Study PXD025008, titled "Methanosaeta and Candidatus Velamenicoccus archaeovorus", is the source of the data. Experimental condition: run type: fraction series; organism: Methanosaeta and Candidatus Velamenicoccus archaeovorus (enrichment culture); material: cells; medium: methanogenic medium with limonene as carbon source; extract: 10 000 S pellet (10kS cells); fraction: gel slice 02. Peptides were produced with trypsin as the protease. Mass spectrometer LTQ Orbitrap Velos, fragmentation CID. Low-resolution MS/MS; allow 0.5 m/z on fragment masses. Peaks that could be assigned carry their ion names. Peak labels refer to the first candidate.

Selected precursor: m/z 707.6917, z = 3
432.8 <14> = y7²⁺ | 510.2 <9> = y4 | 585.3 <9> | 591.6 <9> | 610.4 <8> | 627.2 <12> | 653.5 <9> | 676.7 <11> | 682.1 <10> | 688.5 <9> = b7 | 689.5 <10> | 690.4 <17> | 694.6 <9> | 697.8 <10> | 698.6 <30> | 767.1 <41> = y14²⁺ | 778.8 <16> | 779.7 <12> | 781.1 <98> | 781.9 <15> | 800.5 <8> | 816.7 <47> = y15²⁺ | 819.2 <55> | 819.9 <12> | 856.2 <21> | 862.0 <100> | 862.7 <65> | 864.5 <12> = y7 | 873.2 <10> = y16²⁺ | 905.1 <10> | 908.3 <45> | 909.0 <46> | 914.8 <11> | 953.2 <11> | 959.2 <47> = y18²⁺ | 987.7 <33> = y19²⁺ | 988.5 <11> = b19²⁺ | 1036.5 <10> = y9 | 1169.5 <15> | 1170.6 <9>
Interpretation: FGN(deam)GLVVVVQAGDPQEPHEK
ID confidence: likely, 75%
Runners-up: none found